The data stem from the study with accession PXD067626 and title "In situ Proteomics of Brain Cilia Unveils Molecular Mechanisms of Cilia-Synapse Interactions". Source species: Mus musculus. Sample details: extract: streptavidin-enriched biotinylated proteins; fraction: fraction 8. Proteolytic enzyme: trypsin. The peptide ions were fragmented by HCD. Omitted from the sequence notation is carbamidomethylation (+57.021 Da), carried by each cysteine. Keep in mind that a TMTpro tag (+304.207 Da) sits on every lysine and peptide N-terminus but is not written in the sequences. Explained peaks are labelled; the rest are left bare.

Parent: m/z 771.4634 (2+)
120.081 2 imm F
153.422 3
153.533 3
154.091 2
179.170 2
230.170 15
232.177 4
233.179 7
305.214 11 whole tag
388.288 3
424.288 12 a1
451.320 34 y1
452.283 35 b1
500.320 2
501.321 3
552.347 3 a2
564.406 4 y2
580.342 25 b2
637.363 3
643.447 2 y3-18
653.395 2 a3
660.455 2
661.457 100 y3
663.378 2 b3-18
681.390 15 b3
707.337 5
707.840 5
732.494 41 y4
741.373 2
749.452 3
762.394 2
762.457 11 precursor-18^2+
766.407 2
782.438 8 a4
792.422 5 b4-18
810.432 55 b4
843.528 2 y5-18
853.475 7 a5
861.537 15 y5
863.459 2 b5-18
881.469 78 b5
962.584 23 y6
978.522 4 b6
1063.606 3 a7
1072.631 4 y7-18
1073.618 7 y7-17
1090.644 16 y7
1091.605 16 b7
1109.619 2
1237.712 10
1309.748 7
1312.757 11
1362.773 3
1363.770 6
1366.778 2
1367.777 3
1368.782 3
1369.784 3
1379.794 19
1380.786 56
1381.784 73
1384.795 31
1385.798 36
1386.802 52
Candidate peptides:
1. FQTEAPLK: high, 99%
Elemental formula: C59[13C]14H118N12[15N]4O19; Monoisotopic mass: 1540.9110 Da; Error: +0.8 ppm; Matched intensity: 59%; Protein: Calcium-transporting ATPase (Atp2b4, E9Q828); Protein's organism: Mus musculus; Measured neutral mass: 1540.912 Da; Order taken from the database: none